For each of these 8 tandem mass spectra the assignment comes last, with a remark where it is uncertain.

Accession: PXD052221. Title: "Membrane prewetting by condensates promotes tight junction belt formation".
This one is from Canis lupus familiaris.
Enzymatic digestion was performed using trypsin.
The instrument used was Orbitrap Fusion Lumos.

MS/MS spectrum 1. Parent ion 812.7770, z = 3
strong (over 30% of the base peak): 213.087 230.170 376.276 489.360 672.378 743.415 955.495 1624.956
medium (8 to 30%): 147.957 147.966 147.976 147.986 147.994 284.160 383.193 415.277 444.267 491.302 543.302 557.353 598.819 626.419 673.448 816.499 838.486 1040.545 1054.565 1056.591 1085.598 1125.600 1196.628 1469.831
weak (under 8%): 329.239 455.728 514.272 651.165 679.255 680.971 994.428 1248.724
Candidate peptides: {"(+229.16)-VDIDAPDVAVQGPDWHLK(+229.16) as its M+3 isotope": "low", "(+229.16)-VDIDAPDVAVQ(+0.98)GPDWHLK(+229.16) as its M+2 isotope": "very low"}
Either deamidation, or the instrument picked a heavier isotope.
Labelled peaks (top candidate): 213.087 -> int(PD); 230.170 -> intact tag; 329.239 -> b_1; 376.276 -> y_1; 383.193 -> int(APDV); 444.267 -> b_2; 489.360 -> y_2; 557.353 -> b_3; 626.419 -> y_3; 672.378 -> b_4; 743.415 -> b_5; 955.495 -> b_7; 1054.565 -> b_8; 1125.600 -> b_9

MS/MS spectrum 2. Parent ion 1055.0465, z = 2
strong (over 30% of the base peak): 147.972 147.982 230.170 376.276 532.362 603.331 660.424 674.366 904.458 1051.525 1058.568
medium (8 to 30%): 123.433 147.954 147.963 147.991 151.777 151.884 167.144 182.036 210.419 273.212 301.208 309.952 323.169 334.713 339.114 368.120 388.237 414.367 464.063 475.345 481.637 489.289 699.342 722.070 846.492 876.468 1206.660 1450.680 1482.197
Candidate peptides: {"(+229.16)-ASTNATEFPDAN(+0.98)GAGVK(+229.16)": "high"}
Modified residues: a TMT 6/10/11-plex tag on the N-terminus, deamidation on N12 and a TMT 6/10/11-plex tag on K17; Monoisotopic mass: 2108.0792 Da
Labelled peaks: 230.170 -> intact tag; 273.212 -> a_1; 301.208 -> b_1; 376.276 -> y_1; 388.237 -> b_2; 475.345 -> y_2; 489.289 -> b_3; 532.362 -> y_3; 603.331 -> b_4; 660.424 -> y_5; 674.366 -> b_5; 846.492 -> y_7; 876.468 -> a_7; 904.458 -> b_7; 1051.525 -> b_8; 1058.568 -> y_9

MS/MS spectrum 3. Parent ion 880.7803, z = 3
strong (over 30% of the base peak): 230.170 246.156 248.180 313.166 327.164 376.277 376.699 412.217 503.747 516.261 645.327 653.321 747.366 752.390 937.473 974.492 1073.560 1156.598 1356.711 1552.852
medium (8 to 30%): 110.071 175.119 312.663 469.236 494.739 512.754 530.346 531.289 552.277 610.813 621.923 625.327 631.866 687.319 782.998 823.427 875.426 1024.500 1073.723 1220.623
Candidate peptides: {"(+229.16)-N(+0.98)GNHVANSPVSIM(+15.99)VVQSEIGDAR": "moderate", "(+229.16)-NGN(+0.98)HVANSPVSIM(+15.99)VVQSEIGDAR": "very low"}
These differ only in where the modification sits.
From protein: Filamin B (FLNB, A0A8C0PEU4); Species: Canis lupus
Labelled peaks (top candidate): 110.071 -> imm. H; 175.119 -> y_1; 230.170 -> intact tag; 246.156 -> y_2; 327.164 -> b_4^2; 376.699 -> b_5^2; 412.217 -> b_6^2; 469.236 -> b_7^2; 503.747 -> b_8-H2O^2; 512.754 -> b_8^2; 516.261 -> b_3; 531.289 -> y_5; 552.277 -> b_9-H2O^2; 610.813 -> b_10^2; 625.327 -> a_4; 645.327 -> b_11-H2O^2; 653.321 -> b_4; 747.366 -> y_7; 752.390 -> b_5; 823.427 -> b_6; 875.426 -> y_8; 937.473 -> b_7; 974.492 -> y_9; 1024.500 -> b_8; 1073.560 -> y_10; 1156.598 -> y_11-CH4SO; 1220.623 -> b_10; 1356.711 -> y_13-CH4SO

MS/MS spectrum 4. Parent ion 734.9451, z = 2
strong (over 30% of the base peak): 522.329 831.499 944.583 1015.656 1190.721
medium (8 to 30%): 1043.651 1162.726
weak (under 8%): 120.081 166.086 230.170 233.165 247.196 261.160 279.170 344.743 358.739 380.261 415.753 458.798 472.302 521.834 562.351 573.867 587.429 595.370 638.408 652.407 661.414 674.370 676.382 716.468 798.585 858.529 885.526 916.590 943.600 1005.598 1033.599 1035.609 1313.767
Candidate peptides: {"(+229.16)-K(+229.16)EDLVFIF": "very high"}
Modified residues: a TMT 6/10/11-plex tag on the N-terminus and a TMT 6/10/11-plex tag on K1; Monoisotopic mass: 1467.8743 Da; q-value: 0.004
Labelled peaks: 120.081 -> imm. F; 166.086 -> y_1; 230.170 -> intact tag; 261.160 -> y_2-H2O; 279.170 -> y_2; 522.329 -> b_5^2; 587.429 -> b_1; 652.407 -> b_7^2; 716.468 -> b_2; 831.499 -> b_3; 916.590 -> a_4; 944.583 -> b_4; 1015.656 -> a_5; 1043.651 -> b_5; 1162.726 -> a_6; 1190.721 -> b_6

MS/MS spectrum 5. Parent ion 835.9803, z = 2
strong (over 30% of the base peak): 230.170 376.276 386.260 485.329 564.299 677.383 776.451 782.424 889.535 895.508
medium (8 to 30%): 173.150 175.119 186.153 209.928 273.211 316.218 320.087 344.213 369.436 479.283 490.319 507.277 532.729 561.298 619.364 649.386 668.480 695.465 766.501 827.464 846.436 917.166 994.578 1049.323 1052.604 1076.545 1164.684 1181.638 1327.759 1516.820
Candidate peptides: {"(+229.16)-NYGLVLYENK(+229.16)": "very high"}
Modified residues: a TMT 6/10/11-plex tag on the N-terminus and a TMT 6/10/11-plex tag on K10; Monoisotopic mass: 1669.9445 Da; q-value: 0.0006; From protein: Niban apoptosis regulator 2 (NIBAN2, A0A8I3NCX0); Species: Canis lupus
Labelled peaks: 230.170 -> intact tag; 316.218 -> a_1; 344.213 -> b_1; 376.276 -> y_1; 479.283 -> a_2; 490.319 -> y_2; 507.277 -> b_2; 564.299 -> b_3; 619.364 -> y_3; 649.386 -> a_4; 677.383 -> b_4; 776.451 -> b_5; 782.424 -> y_4; 827.464 -> prec-NH3^2; 889.535 -> b_6; 895.508 -> y_5; 994.578 -> y_6; 1052.604 -> b_7; 1164.684 -> y_8; 1181.638 -> b_8; 1327.759 -> y_9

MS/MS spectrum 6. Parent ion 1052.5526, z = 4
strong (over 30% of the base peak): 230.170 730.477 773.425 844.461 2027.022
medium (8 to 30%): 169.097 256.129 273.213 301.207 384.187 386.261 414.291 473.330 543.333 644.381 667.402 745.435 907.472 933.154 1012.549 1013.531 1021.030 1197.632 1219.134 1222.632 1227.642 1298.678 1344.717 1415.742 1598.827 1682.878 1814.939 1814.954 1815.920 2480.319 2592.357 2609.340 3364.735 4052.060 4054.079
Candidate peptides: {"(+229.16)-ALETEAPASQALADEPK(+229.16)PDGAAAQAQENQDTRPK(+229.16) as its M+1 isotope": "very high"}
Modified residues: a TMT 6/10/11-plex tag on the N-terminus, a TMT 6/10/11-plex tag on K17 and a TMT 6/10/11-plex tag on K34; Monoisotopic mass: 4205.1809 Da; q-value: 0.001; From protein: MAGE family member D2 (MAGED2, A0A8C0NCF1); Species: Canis lupus
Labelled peaks: 169.097 -> int(AP); 230.170 -> intact tag; 256.129 -> int(PAS); 273.213 -> a_1; 301.207 -> b_1; 384.187 -> int(PASQ); 414.291 -> b_2; 473.330 -> y_2; 543.333 -> b_3; 644.381 -> b_4; 667.402 -> int(PK(+229.16)PD); 730.477 -> y_4; 773.425 -> b_5; 844.461 -> b_6; 907.472 -> y_15^2; 1012.549 -> b_8; 1227.642 -> b_10; 1298.678 -> b_11; 1344.717 -> y_9; 1415.742 -> y_10; 2480.319 -> y_19; 2592.357 -> b_22

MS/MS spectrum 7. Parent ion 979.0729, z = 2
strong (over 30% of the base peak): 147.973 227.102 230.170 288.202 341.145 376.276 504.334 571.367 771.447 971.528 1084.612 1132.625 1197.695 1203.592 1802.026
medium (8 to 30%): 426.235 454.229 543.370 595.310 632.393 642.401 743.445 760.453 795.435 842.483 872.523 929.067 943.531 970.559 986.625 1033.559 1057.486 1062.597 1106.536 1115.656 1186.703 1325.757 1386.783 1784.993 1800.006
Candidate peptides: {"(+229.16)-LK(+100.02)AEAELLQQQK(+229.16)": "high"}
Modified residues: a TMT 6/10/11-plex tag on the N-terminus, succinylation on K2 and a TMT 6/10/11-plex tag on K12; Monoisotopic mass: 1956.1297 Da; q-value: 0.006; From protein: Plectin (PLEC, A0A8I3N0L9); Species: Canis lupus
Labelled peaks: 230.170 -> intact tag; 376.276 -> y_1; 504.334 -> y_2; 543.370 -> a_2; 571.367 -> b_2; 632.393 -> y_3; 642.401 -> b_3; 760.453 -> y_4; 771.447 -> b_4; 842.483 -> b_5; 943.531 -> a_6; 970.559 -> prec-NH3^2; 971.528 -> b_6; 986.625 -> y_6; 1084.612 -> b_7; 1115.656 -> y_7; 1186.703 -> y_8; 1197.695 -> b_8; 1325.757 -> b_9; 1386.783 -> y_10

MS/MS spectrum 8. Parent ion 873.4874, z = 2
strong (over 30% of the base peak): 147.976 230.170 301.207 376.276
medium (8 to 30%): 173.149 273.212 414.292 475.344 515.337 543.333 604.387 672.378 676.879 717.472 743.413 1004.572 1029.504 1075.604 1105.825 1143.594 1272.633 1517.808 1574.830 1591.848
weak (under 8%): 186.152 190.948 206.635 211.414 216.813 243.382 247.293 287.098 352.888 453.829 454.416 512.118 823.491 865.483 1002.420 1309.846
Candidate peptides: {"(+229.16)-ALEEANGDLEVK(+229.16)": "very high"}
Modified residues: a TMT 6/10/11-plex tag on the N-terminus and a TMT 6/10/11-plex tag on K12; Monoisotopic mass: 1744.9613 Da; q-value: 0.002; From protein: Keratin 13 (KRT15, A0A8C0S9K8); Species: Canis lupus
Labelled peaks: 230.170 -> intact tag; 273.212 -> a_1; 287.098 -> int(NGD); 301.207 -> b_1; 376.276 -> y_1; 414.292 -> b_2; 475.344 -> y_2; 515.337 -> a_3; 543.333 -> b_3; 604.387 -> y_3; 672.378 -> b_4; 717.472 -> y_4; 743.413 -> b_5; 1029.504 -> b_8